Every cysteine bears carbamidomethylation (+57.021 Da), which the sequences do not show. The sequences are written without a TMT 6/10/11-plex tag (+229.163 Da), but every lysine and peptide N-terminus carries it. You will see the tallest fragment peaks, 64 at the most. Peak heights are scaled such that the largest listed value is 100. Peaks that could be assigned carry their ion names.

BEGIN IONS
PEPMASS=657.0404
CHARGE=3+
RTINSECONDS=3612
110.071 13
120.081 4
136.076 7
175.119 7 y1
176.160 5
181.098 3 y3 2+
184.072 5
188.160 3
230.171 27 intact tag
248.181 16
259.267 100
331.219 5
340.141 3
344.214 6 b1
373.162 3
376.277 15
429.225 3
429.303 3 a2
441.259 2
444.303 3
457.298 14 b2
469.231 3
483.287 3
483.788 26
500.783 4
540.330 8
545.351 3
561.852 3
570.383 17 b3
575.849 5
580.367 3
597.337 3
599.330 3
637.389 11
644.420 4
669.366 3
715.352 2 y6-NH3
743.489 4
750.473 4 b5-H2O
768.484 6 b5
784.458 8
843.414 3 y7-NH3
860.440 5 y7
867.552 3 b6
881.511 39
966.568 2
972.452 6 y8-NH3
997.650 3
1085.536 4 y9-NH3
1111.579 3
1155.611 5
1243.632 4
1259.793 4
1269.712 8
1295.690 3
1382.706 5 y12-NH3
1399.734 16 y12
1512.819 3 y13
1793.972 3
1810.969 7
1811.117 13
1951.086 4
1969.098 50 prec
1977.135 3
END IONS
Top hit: NLIPTVIEQTNRGER (confidence 99%)
Formula: C81[13C]4H146N25[15N]O27 | Share of listed intensity explained: 33% | Backbone bonds with an ion: 8 of 14 | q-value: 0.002 | Source protein: ATP-dependent Clp protease proteolytic subunit (clpP, P80244) | Residues: 2-16 | Species: Bacillus subtilis | Order not shown by the fragments: P4-T5, I7-E8, Q9-R12, G13-E14

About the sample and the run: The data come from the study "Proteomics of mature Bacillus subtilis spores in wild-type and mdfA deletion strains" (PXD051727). The specimen is from Bacillus subtilis PY79. Sample details: strain: PY79; material: mature spores; extract: high pH reversed-phase peptide fraction; fraction: 6. Proteins were cut into peptides with trypsin. Measured on Orbitrap Fusion.